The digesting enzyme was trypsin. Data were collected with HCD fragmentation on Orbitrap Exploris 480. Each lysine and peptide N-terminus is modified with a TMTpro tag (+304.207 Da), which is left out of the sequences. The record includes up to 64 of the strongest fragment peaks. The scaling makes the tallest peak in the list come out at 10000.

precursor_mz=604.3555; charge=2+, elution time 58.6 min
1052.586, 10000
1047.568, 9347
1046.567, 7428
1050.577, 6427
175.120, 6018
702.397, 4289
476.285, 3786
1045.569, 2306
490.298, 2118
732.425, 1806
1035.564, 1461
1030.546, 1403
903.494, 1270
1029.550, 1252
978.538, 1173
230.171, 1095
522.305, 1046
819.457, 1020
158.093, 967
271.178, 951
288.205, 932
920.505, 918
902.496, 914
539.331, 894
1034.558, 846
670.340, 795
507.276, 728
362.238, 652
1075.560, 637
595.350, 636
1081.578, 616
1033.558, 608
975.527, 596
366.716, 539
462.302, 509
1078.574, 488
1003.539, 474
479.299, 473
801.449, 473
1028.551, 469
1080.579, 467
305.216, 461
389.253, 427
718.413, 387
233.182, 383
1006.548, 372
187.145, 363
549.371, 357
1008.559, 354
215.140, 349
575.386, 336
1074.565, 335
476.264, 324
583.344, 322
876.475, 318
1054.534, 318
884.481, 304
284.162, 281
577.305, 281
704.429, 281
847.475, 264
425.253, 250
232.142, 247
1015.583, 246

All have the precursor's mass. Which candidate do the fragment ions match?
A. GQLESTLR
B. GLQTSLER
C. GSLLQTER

Best fit: A
Looking at matched b and y ions, we get 10 for A, 3 for B and 2 for C.

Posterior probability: 0.99
Interpreted peaks: y1+ at 175.12, y2+ at 288.21, y3+ at 389.25, y4+ at 476.29, y6+ at 718.41, b1+ at 362.24, b2+ at 490.30, b4+ at 732.43, b5+ at 819.46, b6+ at 920.51, y1-NH3+ at 158.09, y2-NH3+ at 271.18, b5-H2O+ at 801.45, b6-H2O+ at 902.50, b7-H2O+ at 1015.58, a2+ at 462.30, a3+ at 575.39, a4+ at 704.43, prec-H2O++ at 595.35, cleaved tag at 305.22